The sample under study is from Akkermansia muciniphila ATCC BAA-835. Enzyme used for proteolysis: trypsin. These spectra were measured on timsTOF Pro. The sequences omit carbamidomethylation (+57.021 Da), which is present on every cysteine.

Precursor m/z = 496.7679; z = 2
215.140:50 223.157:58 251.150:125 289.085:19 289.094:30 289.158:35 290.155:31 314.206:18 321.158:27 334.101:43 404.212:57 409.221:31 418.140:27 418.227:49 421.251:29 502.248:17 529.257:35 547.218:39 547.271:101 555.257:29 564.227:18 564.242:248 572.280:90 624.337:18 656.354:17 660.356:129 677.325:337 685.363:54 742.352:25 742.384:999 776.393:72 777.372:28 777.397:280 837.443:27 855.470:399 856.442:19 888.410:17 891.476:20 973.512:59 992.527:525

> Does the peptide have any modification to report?
No.

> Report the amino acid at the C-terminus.
Arginine, symbol R.

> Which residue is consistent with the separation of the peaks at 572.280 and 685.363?
With a residue mass of 113.084, leucine or isoleucine (L/I) matches the gap of 113.083.

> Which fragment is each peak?
y3: 409.22
y4: 572.28
y5: 685.36
y6: 742.38
y7: 855.47
b2: 251.15
b4: 421.25
y2-NH3: 321.16
y4-NH3: 555.26
a2: 223.16
precursor: 992.53

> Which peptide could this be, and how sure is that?
HLGIYAYR, probability 99%
Another precursor seems to contribute: TLVICGAEK, 2+, precursor 495.77. Ions: b2 215.14, b3 314.21, y4 404.21, y5 564.24, y6 677.33, y7 776.39